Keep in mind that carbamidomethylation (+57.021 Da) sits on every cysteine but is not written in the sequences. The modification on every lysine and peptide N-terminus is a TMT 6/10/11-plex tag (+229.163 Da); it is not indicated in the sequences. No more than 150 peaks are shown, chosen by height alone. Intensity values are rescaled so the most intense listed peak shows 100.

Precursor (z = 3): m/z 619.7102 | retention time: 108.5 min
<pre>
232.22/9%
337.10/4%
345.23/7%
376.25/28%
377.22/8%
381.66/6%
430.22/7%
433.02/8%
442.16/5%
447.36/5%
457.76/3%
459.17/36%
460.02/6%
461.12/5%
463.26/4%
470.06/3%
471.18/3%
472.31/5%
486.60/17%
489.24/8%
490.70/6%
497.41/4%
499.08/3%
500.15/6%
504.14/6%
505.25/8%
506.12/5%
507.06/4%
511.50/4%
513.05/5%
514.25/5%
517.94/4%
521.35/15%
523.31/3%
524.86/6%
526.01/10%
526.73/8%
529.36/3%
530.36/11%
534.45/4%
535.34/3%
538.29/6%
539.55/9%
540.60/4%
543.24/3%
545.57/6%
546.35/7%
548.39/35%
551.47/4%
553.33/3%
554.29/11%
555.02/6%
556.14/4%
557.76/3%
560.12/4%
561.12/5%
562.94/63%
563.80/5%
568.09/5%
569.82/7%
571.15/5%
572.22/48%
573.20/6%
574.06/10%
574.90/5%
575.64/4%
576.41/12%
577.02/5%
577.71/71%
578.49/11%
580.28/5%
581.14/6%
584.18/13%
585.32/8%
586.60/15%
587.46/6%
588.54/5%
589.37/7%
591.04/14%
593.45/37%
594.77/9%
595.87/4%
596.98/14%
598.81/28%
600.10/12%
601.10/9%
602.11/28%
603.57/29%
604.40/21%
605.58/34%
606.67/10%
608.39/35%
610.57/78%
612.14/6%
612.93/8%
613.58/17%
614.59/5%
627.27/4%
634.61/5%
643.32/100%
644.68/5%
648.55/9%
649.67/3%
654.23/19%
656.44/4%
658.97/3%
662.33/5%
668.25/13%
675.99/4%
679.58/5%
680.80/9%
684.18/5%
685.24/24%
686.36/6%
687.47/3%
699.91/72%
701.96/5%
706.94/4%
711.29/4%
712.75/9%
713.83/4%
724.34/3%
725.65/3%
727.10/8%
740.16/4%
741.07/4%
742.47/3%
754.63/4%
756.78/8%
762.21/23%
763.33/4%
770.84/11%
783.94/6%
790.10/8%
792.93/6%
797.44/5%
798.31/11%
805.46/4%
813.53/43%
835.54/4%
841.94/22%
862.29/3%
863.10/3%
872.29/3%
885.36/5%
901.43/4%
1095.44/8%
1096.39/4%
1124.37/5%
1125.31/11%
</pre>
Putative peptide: AANIYPLSLLLNLGR (0.99)
Molecular formula: C83[13C]4H146N21[15N]O22
Calculated monoisotopic mass: 1856.1087 Da
Explained intensity: 37%
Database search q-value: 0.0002
Species: Mus musculus
Residues whose order the peaks leave open: A1-Y5, P6-L7
Fragment assignments:
643.32 b10(2+)
699.91 b11(2+)
577.71 b9-18(2+)
572.22 y5
813.53 b13(2+)
459.17 y4
548.39 y10(2+)
685.24 y6
762.21 b5
841.94 b14(2+)
486.60 b7(2+)
586.60 b9(2+)
521.35 b8-18(2+)
668.25 y6-17
798.31 y7
530.36 b8(2+)
554.29 y5-18
232.22 y2
1095.44 y10
756.78 b12(2+)
573.20 y5 13C
460.02 y4 13C
885.36 y8
763.33 b5 13C
1096.39 y10 13C

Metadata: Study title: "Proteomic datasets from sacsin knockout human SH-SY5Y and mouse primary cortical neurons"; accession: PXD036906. Sample source (organism): Mus musculus. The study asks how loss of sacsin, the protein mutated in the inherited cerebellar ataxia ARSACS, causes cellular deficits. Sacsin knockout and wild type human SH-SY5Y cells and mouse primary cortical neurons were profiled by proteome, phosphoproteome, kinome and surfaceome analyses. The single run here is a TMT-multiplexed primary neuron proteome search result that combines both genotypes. Digestion enzyme: trypsin. Tandem mass spectra were obtained by CID. Fragment tolerance: 0.5 m/z.